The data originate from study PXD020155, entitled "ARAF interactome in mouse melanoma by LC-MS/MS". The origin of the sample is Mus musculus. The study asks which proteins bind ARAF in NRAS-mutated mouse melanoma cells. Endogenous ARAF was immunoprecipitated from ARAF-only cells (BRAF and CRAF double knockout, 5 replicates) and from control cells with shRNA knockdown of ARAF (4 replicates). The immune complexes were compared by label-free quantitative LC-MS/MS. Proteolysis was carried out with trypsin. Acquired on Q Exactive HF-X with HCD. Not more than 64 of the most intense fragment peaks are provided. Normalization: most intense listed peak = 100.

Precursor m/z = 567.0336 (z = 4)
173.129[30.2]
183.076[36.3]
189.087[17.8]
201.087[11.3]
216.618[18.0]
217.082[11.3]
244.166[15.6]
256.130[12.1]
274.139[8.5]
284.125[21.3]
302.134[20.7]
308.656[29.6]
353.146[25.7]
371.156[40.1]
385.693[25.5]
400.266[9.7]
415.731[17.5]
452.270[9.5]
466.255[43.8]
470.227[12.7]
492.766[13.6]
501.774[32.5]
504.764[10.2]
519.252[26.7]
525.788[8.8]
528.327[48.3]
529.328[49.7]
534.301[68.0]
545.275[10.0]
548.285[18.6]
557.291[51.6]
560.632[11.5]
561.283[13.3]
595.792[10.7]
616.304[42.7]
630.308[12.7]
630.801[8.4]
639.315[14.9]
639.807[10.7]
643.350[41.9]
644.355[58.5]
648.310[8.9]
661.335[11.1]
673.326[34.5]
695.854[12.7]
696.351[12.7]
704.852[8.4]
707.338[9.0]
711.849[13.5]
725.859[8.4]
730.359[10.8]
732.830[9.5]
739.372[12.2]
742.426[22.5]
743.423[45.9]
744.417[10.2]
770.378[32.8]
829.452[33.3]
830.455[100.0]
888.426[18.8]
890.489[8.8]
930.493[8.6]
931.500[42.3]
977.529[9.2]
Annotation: 519.252 -> y5; 616.304 -> y6; 308.656 -> y6^2; 673.326 -> y7; 770.378 -> y8; 385.693 -> y8^2; 545.275 -> y21^4; 661.335 -> b12^2; 704.852 -> b13^2; 534.301 -> b5-NH3; 695.854 -> b13-H2O^2; 696.351 -> b13-NH3^2; 739.372 -> b14-H2O^2; 173.129 -> a2; 371.156 -> internal-PGSE
Best candidate: SLPPRGPHHLDNSSPGPGSEAR (strong)
Modified residues: none | Chemical formula: C95H149N33O32 | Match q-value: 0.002 | Protein: Ataxin-2-like protein (Atxn2l, Q7TQH0) | Measured neutral mass: 2264.105 Da | Order not fixed by the main ion series: L2-N12, G18-R22